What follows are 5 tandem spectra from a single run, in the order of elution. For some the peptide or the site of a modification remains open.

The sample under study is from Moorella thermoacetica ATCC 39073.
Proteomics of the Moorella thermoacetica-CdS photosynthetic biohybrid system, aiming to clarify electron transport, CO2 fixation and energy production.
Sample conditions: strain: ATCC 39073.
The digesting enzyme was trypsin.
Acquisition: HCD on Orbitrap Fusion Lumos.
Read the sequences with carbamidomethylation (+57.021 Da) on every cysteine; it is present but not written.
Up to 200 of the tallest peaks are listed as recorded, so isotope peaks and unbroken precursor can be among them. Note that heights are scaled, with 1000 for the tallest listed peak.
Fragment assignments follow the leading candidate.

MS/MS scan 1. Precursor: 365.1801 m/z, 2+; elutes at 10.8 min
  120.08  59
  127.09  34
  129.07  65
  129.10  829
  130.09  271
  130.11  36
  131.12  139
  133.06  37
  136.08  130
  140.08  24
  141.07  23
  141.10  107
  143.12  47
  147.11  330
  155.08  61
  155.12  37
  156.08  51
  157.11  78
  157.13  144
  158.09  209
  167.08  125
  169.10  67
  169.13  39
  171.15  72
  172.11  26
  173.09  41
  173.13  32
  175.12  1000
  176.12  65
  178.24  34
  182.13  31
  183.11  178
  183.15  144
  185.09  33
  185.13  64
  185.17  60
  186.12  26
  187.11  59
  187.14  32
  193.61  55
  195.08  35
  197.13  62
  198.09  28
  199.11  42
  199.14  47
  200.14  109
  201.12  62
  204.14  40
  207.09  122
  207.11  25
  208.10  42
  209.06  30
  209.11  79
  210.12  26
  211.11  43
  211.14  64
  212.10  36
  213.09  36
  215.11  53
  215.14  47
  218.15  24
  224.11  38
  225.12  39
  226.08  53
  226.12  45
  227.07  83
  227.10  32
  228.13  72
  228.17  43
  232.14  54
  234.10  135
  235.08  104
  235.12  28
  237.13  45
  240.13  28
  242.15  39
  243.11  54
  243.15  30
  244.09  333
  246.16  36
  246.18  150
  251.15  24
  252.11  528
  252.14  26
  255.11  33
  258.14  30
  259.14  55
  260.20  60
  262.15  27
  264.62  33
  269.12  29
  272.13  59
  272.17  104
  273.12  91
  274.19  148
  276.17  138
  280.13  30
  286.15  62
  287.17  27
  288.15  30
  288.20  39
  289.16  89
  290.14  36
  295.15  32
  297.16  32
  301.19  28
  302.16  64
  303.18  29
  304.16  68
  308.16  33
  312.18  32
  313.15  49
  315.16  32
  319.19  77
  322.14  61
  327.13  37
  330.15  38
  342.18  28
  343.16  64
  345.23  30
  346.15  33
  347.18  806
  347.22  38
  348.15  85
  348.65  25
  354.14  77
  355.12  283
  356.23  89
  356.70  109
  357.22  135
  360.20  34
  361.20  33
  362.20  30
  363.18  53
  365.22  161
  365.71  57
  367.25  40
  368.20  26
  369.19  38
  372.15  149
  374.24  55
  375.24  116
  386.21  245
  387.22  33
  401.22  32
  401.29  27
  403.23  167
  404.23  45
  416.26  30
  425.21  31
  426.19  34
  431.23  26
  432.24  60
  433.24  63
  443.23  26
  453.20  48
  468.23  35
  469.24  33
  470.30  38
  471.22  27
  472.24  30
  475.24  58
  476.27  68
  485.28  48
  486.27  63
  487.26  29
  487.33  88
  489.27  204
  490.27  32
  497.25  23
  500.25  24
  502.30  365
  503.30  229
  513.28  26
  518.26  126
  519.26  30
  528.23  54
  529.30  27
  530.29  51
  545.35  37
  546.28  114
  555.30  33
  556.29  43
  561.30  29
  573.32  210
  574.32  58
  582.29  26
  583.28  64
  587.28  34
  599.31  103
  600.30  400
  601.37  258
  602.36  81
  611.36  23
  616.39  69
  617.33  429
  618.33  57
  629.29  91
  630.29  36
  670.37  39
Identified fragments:
* 175.12 = y1 +R
* 272.17 = y2 +P
* 486.27 = y4 +VD
* 129.07 = b2 +AG
* 244.09 = b3 +D
* 343.16 = b4 +V
* 157.11 = y1-18
* 158.09 = y1-17
* 369.19 = y3-18
* 235.12 = y4-17^2
* 583.28 = y5-18
* 226.08 = b3-18
* 315.16 = a4
* 176.12 = y1 13C
Candidates, best first:
* AGDVDPR (prob. 35%)
* anything else (prob. 65%)
Measured neutral mass: 728.346 Da

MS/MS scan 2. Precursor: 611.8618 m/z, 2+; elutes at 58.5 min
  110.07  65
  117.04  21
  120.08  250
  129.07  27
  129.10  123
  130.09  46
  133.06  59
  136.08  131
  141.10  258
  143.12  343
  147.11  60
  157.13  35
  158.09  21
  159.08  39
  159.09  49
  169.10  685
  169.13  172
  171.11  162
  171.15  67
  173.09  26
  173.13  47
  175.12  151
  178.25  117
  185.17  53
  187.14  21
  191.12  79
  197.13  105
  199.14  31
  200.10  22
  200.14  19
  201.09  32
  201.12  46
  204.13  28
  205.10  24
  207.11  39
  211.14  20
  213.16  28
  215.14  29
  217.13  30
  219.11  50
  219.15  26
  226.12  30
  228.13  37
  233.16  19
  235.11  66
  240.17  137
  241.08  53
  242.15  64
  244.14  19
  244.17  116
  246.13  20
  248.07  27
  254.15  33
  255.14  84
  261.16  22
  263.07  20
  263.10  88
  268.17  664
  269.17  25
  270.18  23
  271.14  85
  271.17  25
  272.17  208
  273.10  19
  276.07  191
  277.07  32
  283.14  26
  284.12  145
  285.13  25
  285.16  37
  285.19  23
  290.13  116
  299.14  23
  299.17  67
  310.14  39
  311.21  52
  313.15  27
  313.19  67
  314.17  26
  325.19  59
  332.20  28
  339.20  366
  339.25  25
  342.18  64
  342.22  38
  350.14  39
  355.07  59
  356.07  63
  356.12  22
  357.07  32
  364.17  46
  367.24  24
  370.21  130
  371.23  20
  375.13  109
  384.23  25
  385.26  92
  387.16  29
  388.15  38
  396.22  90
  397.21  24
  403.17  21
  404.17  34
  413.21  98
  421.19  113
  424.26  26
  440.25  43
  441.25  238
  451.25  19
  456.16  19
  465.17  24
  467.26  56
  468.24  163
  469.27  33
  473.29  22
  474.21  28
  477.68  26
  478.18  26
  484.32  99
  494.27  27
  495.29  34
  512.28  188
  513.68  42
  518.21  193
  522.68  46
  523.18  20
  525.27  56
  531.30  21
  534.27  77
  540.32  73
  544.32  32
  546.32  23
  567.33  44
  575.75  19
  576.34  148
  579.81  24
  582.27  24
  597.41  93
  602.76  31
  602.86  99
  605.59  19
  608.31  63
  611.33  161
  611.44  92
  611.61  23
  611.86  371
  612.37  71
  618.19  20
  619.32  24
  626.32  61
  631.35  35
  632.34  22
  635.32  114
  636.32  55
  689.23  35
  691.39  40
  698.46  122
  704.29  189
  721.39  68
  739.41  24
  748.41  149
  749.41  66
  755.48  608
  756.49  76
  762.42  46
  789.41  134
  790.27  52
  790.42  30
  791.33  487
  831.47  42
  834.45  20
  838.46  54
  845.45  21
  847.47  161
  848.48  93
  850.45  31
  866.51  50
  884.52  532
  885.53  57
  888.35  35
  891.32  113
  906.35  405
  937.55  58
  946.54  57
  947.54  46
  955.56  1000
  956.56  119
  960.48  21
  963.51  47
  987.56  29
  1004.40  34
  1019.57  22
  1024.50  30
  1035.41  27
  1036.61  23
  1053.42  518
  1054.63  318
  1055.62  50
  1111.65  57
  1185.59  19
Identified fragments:
* 175.12 = y1 +R
* 272.17 = y2 +P
* 385.26 = y3 +I
* 955.56 = y9
* 171.11 = b2 +LG
* 268.17 = b3 +P
* 838.46 = b9
* 158.09 = y1-17
* 255.14 = y2-17
* 937.55 = y9-18
* 469.27 = y9-18^2
* 546.32 = y11-18^2
* 143.12 = a2
* 240.17 = a3
* 602.86 = parent-18^2
* 611.86 = parent^2
* 269.17 = b3 13C
* 956.56 = y9 13C
Candidates, best first:
* LGPTTTGPLIPR (prob. 30%)
* anything else (prob. 70%)
Measured neutral mass: 1221.709 Da
Probable second peptide in the scan: DCVVLTLGCGK/2 at m/z 611.30, with y1 147.11, y2 204.13, b2 276.07, y3 364.17, b3 375.13, y4 421.19, b4 474.21, y5 534.27, y6 635.32, y7 748.41, y8 847.47, y9 946.54

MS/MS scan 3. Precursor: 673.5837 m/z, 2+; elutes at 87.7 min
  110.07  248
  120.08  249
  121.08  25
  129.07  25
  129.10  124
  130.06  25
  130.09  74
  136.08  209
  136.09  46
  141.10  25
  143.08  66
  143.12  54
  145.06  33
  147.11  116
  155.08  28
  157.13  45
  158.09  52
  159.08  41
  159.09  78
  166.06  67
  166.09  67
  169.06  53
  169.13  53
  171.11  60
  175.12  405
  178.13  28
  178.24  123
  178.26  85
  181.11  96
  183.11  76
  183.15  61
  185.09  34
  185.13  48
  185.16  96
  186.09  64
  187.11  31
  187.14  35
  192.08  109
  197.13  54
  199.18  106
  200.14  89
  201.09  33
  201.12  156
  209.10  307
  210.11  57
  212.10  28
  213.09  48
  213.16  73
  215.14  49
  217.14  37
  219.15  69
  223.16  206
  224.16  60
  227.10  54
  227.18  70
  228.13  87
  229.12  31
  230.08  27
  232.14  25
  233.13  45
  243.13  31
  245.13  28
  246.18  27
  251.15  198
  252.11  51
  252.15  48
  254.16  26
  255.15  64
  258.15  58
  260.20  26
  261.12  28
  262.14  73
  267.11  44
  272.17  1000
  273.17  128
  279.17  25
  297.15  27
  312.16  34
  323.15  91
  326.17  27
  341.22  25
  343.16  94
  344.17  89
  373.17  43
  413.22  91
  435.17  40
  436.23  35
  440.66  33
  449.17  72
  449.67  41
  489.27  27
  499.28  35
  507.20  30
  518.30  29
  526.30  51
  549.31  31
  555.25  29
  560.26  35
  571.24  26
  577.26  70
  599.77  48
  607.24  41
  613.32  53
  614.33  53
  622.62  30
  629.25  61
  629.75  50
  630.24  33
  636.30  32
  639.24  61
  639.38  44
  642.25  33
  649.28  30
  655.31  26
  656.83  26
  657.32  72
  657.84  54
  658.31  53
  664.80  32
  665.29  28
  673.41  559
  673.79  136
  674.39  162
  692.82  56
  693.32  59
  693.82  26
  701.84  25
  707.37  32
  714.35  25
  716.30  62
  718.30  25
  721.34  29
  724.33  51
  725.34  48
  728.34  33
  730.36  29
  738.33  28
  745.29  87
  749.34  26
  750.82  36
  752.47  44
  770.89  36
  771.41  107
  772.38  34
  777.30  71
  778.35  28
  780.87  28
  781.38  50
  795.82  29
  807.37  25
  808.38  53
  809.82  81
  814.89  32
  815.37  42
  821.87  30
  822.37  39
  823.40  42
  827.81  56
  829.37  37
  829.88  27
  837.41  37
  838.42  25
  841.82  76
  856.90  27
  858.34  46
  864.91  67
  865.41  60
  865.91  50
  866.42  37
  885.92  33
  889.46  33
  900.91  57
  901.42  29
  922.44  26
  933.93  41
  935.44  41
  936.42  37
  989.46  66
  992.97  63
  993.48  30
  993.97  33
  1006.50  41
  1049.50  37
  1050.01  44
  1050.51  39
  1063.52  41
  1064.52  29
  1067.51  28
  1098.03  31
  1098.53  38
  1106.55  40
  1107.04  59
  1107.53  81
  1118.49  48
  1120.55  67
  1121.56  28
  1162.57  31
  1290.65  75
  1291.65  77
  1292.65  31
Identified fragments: -
Candidates, best first: unidentified
Measured neutral mass: 1345.153 Da

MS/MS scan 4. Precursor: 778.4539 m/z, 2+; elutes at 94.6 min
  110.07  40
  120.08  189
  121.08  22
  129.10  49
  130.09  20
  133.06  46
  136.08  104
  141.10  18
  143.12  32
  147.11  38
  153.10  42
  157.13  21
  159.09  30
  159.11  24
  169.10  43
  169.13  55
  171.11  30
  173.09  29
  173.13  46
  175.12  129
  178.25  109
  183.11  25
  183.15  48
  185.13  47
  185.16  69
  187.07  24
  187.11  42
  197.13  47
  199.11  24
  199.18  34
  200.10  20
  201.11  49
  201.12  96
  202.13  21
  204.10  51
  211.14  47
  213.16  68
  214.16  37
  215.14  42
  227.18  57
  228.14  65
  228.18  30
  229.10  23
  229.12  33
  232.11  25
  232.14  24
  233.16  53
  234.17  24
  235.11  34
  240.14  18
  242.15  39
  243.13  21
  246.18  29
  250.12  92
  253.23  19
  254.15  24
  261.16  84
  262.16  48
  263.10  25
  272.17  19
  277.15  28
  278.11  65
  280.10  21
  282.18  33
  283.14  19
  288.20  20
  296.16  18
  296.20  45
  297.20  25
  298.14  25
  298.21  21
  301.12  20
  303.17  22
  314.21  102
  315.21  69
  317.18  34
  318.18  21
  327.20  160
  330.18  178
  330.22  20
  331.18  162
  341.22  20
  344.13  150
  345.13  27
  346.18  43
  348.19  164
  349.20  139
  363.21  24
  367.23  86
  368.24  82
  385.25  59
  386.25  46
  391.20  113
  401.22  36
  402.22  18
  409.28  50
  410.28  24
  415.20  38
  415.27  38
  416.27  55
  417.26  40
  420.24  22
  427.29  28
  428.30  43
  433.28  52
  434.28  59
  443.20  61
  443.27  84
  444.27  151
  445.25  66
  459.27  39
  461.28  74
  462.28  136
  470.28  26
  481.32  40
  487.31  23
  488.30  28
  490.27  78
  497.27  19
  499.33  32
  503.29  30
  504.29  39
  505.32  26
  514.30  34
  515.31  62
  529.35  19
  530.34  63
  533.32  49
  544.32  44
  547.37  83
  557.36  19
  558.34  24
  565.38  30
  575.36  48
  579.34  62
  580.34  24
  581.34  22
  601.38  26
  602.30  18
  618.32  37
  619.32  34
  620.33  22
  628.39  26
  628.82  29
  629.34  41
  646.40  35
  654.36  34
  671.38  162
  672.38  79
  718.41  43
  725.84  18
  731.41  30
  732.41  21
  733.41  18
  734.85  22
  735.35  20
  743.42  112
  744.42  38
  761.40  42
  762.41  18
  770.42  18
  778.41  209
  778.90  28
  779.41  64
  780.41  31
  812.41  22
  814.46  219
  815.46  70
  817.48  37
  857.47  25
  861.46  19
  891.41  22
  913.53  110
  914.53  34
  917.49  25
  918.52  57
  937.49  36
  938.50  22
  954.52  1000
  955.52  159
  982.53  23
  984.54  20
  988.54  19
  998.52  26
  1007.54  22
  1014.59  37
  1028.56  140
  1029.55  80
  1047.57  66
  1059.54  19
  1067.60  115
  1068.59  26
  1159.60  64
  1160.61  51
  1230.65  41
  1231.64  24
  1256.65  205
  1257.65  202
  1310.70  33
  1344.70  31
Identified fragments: -
Candidates, best first: not identified
Measured neutral mass: 1554.893 Da
Seems to contain ions of: VLNYLPWPATNIR/2 at m/z 778.93, with y1 175.12, b2 213.16, y2 288.20, b3 327.20, b4 490.27, y4 503.29, y6 671.38, y7 857.47, y8 954.52, y9 1067.60, y11 1344.70

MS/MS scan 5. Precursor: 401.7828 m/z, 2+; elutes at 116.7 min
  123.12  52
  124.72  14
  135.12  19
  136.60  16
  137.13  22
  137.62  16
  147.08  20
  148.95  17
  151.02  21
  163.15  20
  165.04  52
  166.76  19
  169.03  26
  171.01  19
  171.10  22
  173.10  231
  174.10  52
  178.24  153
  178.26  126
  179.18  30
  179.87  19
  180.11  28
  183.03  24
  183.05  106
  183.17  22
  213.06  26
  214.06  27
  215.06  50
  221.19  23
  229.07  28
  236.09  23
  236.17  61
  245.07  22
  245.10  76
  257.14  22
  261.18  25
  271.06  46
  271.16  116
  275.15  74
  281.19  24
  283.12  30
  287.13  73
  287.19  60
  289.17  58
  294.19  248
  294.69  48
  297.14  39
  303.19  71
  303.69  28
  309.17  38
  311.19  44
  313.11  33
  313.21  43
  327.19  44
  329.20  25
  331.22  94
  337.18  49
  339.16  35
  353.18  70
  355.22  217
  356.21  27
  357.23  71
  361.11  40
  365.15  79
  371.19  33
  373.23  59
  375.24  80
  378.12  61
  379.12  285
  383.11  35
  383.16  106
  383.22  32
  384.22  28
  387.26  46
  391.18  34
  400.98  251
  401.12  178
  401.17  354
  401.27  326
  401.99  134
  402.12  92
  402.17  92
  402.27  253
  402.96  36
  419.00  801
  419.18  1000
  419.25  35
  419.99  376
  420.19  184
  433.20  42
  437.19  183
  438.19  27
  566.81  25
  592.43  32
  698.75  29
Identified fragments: -
Candidates, best first: no confident match
Measured neutral mass: 801.551 Da